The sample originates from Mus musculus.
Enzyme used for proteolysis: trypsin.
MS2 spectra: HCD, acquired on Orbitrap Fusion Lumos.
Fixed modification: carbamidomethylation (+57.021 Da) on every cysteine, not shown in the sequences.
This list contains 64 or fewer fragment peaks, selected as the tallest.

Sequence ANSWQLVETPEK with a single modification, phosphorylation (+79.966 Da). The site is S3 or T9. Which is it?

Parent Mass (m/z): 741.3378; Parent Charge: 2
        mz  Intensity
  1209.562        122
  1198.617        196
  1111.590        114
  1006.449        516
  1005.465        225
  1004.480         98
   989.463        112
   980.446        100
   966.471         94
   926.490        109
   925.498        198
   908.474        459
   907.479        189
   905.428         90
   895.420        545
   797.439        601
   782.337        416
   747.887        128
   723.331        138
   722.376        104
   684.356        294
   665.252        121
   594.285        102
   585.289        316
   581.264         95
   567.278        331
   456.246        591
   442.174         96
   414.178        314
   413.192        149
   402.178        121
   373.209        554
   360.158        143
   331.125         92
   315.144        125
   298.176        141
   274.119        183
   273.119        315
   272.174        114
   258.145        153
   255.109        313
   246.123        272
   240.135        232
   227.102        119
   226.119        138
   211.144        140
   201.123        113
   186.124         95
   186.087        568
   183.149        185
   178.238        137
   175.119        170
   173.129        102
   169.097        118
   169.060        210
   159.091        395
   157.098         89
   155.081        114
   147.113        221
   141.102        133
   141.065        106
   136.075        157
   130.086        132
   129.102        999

A fit to b3 at 273.119, y6 at 782.337 and y7 at 895.420 is obtained with T9 and not with S3. The modification is on T9: ANSWQLVET(ph)PEK.

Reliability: confident
Marked peaks:
* 129.102 = y1-H2O
* 130.086 = y1-NH3
* 147.113 = y1
* 159.091 = immonium W
* 169.060 = b2-NH3
* 186.087 = b2
* 227.102 = int. PE
* 246.123 = int. SW-CO
* 255.109 = b3-H2O
* 258.145 = y2-H2O
* 273.119 = b3
* 274.119 = int. SW
* 315.144 = int. WQ
* 373.209 = y3
* 402.178 = int. SWQ
* 442.174 = b4-NH3
* 456.246 = y4-H3PO4
* 585.289 = y5-H3PO4
* 665.252 = y5-H2O
* 684.356 = y6-H3PO4
* 782.337 = y6
* 797.439 = y7-H3PO4
* 895.420 = y7
* 925.498 = y8-H3PO4
* 1005.465 = y8-H2O
* 1006.449 = y8-NH3
* 1111.590 = y9-H3PO4
* 1198.617 = y10-H3PO4
* 1209.562 = y9